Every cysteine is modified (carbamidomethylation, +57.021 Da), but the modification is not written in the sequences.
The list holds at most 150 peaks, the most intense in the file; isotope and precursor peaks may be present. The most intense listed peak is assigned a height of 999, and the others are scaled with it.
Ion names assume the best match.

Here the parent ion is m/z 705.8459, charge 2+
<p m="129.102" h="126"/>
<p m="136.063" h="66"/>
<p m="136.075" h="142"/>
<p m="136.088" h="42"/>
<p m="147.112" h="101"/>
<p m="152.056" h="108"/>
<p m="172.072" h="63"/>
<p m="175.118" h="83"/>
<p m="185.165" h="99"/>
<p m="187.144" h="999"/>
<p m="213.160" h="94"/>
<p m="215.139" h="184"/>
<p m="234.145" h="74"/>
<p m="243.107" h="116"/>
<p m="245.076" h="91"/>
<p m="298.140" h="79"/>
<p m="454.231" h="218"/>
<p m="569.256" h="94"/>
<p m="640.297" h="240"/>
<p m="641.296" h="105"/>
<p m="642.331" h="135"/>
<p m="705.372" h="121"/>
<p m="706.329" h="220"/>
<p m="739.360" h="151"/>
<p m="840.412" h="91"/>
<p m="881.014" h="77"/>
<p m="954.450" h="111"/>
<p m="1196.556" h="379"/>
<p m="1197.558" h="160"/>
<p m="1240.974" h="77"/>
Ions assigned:
129.102  y1-H2O
136.075  imm. Y
147.112  y1
172.072  internal-GGG
187.144  a2
215.139  b2
234.145  y2
243.107  internal-GAN
454.231  y4
569.256  y5
640.297  y6
641.296  y6 iso1
739.360  y7
840.412  y8
954.450  y9
1196.556  y13
1197.558  y13 iso1
Likeliest peptide: TLGGGANTVADGYSK [0.99]
Elemental formula: C59H95N17O23
Precursor error: -1.0 ppm
Explained intensity: 72%
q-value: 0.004
Observed mass: 1409.677 Da
Peptide ends: one end was not made by the enzyme
Order taken from the database: T1-L2, G3-A6, G12-Y13

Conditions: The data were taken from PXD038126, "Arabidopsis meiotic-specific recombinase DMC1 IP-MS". Sample source (organism): Arabidopsis thaliana. Sample details: treatment: anti-FLAG immunoprecipitation. Protein cleavage by trypsin. How were the spectra acquired? On Orbitrap Fusion Lumos, using HCD.